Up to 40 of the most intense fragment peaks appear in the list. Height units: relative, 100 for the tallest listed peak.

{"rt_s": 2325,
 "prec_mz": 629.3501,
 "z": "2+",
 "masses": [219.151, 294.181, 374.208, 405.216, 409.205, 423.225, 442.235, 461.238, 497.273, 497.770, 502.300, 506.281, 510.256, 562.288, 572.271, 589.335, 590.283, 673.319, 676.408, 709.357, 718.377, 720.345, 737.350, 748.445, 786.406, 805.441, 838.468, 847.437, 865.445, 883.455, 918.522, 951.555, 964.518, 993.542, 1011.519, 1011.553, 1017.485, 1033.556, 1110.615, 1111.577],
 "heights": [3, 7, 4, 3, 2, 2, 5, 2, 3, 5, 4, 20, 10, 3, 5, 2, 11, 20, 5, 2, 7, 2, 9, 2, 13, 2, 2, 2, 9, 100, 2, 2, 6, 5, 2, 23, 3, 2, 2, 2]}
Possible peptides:
* FVKPLYSEFK: 99%
Modified residues: none
Formula: C63H92N12O15
Precursor mass error: +4.1 ppm
Explained intensity: 85%
Bonds covered: 9 of 9
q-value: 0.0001
Observed mass: 1256.686 Da
Peak identities:
294.181  y2
423.225  y3
510.256  y4
673.319  y5
786.406  y6
883.455  y7
442.235  y7(2+)
1011.553  y8
506.281  y8(2+)
1110.615  y9
748.445  b6
964.518  b8
1111.577  b9
405.216  y3-H2O
865.445  y7-H2O
993.542  y8-H2O
497.273  y8-H2O(2+)
497.770  y8-NH3(2+)
219.151  a2
374.208  int(PLY)
461.238  int(PLYS)
502.300  int(KPLY)
590.283  int(PLYSE)
737.350  int(PLYSEF)

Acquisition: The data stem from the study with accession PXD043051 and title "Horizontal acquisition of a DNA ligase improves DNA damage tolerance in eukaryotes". Origin (species): Adineta vaga. Sample details: material: whole animal soluble protein extract. Digestion was done with trypsin. For these measurements the instrument was timsTOF Pro.